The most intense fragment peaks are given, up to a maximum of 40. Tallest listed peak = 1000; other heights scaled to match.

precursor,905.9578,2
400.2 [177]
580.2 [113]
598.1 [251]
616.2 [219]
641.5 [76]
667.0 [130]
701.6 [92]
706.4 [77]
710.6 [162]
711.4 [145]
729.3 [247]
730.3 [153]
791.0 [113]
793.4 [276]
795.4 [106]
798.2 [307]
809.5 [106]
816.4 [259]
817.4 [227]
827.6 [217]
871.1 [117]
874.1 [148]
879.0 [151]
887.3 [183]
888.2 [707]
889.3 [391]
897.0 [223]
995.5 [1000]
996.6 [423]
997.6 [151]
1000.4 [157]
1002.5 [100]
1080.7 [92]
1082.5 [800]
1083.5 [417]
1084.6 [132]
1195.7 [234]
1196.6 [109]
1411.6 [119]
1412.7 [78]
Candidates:
* (+42.01)-DYASHLSPGSIIQPQR, probability 80%
Measured neutral mass: 1809.901 Da
Annotated peaks:
400.2 [177] y(3)
580.2 [113] none
598.1 [251] b(5)-18
616.2 [219] b(5)
641.5 [76] y(5)
667.0 [130] y(12)(2+)
701.6 [92] none
706.4 [77] b(13)(2+)
710.6 [162] y(13)(2+)
711.4 [145] none
729.3 [247] b(6)
730.3 [153] b(6) iso1
791.0 [113] none
793.4 [276] none
795.4 [106] none
798.2 [307] b(7)-18
809.5 [106] none
816.4 [259] b(7)
817.4 [227] none
827.6 [217] y(15)(2+)
871.1 [117] none
874.1 [148] none
879.0 [151] none
887.3 [183] none
888.2 [707] none
889.3 [391] none
897.0 [223] prec-18(2+)
995.5 [1000] y(9)
996.6 [423] y(9) iso1
997.6 [151] none
1000.4 [157] none
1002.5 [100] none
1080.7 [92] none
1082.5 [800] y(10)
1083.5 [417] y(10) iso1
1084.6 [132] none
1195.7 [234] y(11)
1196.6 [109] y(11) iso1
1411.6 [119] b(13)
1412.7 [78] b(13) iso1

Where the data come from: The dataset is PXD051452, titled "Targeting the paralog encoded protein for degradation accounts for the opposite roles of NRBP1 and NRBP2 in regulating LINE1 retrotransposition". Source organism: Homo sapiens. Conditions of this sample: strain: MCF-7; material: cells; extract: immunoprecipitate, in-gel trypsin digest. The proteins were cleaved with trypsin. MS2 resolution: low (0.5 m/z tolerance).